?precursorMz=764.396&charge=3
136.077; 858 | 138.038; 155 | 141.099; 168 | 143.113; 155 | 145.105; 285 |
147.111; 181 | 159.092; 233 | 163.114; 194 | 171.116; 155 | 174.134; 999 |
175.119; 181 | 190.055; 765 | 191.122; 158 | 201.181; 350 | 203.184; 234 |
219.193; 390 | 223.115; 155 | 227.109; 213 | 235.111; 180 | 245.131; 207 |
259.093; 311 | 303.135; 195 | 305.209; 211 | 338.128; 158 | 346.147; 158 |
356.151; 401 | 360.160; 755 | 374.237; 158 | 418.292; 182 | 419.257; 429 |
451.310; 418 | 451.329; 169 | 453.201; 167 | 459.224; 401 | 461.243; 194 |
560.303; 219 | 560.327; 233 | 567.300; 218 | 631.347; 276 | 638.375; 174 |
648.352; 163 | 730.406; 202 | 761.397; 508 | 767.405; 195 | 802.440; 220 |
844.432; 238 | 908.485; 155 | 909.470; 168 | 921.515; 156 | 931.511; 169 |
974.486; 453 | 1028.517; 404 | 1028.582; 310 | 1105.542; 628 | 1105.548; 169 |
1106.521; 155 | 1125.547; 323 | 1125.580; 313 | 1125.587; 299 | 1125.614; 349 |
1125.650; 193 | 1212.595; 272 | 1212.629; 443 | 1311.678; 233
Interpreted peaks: y1 (175.119), b1 (190.055), b2 (303.135), b3 (360.160), b4 (459.224), y5 (461.243), y8 (802.440), y10 (1028.517), y11 (1125.587), y12 (1212.629), y13 (1311.678)
Proposed sequence: (ac)-M(ox)LGVFSSSIVSPPEELVAAGSR
Chance of being right: 0.99
Close rivals: none
Intensity explained: 22%; Precursor neutral mass: 2290.166 Da

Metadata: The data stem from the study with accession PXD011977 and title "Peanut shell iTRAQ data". The sample comes from Arachis hypogaea. Protein cleavage by trypsin. The measurements were made on TripleTOF 5600.